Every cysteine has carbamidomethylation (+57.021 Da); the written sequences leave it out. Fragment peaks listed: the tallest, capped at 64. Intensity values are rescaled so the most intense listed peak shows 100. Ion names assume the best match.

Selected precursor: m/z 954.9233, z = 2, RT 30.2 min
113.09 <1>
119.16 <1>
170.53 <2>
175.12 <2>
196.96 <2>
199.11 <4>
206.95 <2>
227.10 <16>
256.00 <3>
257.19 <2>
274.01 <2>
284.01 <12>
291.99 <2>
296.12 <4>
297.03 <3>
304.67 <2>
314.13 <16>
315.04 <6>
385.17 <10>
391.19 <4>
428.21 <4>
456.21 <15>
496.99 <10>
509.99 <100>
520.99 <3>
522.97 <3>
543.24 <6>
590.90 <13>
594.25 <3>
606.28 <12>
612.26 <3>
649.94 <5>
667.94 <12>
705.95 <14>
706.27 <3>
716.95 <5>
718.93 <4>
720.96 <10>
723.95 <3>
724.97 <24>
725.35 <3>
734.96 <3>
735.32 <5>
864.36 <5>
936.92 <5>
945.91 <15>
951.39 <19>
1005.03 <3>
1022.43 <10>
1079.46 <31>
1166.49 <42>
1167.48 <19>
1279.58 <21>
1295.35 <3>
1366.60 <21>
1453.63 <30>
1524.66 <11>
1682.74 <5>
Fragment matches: y1 at 175.12; y3 at 391.19; y6 at 606.28; y7 at 735.32; y8 at 864.36; y9 at 951.39; y10 at 1022.43; y11 at 1079.46; y12 at 1166.49; y13 at 1279.58; y14 at 1366.60; y15 at 1453.63; y16 at 1524.66; y18 at 1682.74; b2 at 227.10; b3 at 314.13; b4 at 385.17; b5 at 456.21; b6 at 543.24; b3-H2O at 296.12; b7-H2O at 612.26; b8-H2O at 725.35; a2 at 199.11; a5 at 428.21; precursor-H2O^2 at 945.91
Proposed peptide: PESAASSLSGASEEGSASER 0.99
Bonds covered: 15 of 19
From protein: Coiled-coil domain-containing protein 106 (CCDC106, Q9BWC9)
Protein's organism: Homo sapiens
Precursor neutral mass: 1907.832 Da
Order taken from the database: P1-E2, G15-A17, S18-E19

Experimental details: The sample was sourced from Homo sapiens. For these spectra the fragmentation method was HCD.